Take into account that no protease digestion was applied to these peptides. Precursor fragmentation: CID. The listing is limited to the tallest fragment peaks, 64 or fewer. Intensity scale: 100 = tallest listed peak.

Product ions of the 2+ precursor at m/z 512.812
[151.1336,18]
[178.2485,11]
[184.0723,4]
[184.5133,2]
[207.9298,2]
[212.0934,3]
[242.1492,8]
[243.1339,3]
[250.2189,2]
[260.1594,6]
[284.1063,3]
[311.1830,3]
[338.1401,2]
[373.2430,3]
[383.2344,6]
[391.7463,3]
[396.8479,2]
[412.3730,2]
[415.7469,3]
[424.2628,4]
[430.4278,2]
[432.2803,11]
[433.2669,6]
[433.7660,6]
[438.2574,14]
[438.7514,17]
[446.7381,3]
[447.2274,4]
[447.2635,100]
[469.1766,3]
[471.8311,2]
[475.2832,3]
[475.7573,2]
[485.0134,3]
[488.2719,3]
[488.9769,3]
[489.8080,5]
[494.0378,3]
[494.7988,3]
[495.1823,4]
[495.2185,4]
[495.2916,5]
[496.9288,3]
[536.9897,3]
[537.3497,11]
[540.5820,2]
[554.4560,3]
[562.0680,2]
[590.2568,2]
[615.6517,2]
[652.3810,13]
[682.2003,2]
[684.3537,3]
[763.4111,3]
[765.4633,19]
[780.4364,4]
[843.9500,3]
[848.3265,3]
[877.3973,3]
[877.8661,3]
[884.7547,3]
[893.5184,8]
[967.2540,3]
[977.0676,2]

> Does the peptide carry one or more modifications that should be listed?
No, nothing to report.

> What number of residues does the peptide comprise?
Its length is 9 residues.

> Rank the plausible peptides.
GPRILDLQL
P(correct): 99%

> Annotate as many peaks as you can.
{"y(2)-H2O+": 242.1492, "y(2)-NH3+": 243.1339, "y(2)+": 260.1594, "b(3)+": 311.1830, "y(3)+": 373.2430, "b(7)++": 383.2344, "b(4)+": 424.2628, "b(8)-H2O++": 438.2574, "b(8)-NH3++": 438.7514, "b(8)++": 447.2635, "y(4)+": 488.2719, "b(5)+": 537.3497, "b(6)+": 652.3810, "b(7)+": 765.4633, "b(8)+": 893.5184}

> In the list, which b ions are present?
b3, b4, b5, b6, b7 and b8.

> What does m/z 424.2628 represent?
m/z 424.2628 is labelled b(4)+, which refers to the first 4 residues (GPRI), charge 1+.

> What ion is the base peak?
m/z 447.2635 is labelled b(8)++, which refers to the first 8 residues (GPRILDLQ), charge 2+.